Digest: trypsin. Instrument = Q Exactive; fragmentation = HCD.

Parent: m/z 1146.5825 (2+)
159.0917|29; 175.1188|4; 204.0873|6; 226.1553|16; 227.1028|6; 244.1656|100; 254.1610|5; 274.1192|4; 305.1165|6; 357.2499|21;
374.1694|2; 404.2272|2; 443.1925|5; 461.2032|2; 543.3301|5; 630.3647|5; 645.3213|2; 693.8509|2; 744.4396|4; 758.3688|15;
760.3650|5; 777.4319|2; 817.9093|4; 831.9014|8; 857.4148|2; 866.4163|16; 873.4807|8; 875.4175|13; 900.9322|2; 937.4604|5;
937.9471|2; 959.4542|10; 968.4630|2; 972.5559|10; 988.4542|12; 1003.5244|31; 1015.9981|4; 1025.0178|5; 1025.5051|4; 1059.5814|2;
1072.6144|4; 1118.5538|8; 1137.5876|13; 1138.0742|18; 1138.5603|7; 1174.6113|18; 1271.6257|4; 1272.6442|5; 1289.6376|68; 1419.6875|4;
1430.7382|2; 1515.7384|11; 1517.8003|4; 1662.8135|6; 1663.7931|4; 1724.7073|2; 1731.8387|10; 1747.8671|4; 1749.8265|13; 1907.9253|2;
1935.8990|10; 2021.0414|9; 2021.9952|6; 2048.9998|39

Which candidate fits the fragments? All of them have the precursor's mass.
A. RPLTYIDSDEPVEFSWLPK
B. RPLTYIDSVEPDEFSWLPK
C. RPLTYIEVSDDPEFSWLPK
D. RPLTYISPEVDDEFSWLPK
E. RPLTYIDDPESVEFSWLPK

It is C, RPLTYIEVSDDPEFSWLPK. Matches (b and y ions) = 18 for A, 20 for B, 27 for C, 18 for D and 18 for E.

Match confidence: secure
Fragment matches: [(244.1656, "y2"), (1289.6376, "b11"), (2048.9998, "b17"), (1003.5244, "y8"), (159.0917, "immonium W"), (357.2499, "y3"), (1138.0742, "precursor-NH3^2"), (1174.6113, "b10"), (226.1553, "y2-H2O"), (866.4163, "b15-H2O^2"), (758.3688, "b13^2"), (1137.5876, "precursor-H2O^2"), (875.4175, "b15^2"), (1749.8265, "b15"), (1515.7384, "b13"), (1935.8990, "b16"), (959.4542, "b16-H2O^2"), (1731.8387, "b15-H2O"), (972.5559, "b8"), (1118.5538, "y9"), (831.9014, "b14^2"), (873.4807, "b7"), (227.1028, "int PE"), (1662.8135, "b14"), (2021.9952, "y17-NH3"), (543.3301, "y4"), (630.3647, "y5"), (254.1610, "b2"), (760.3650, "int PEFSWL"), (1025.0178, "b17^2"), (744.4396, "b6"), (1015.9981, "b17-H2O^2"), (274.1192, "int SW"), (1271.6257, "b11-H2O"), (1419.6875, "y12"), (1907.9253, "y16-H2O"), (1059.5814, "b9"), (461.2032, "int PEFS"), (374.1694, "int PEF"), (777.4319, "y6"), (645.3213, "b11^2"), (968.4630, "b16^2"), (693.8509, "b12^2")]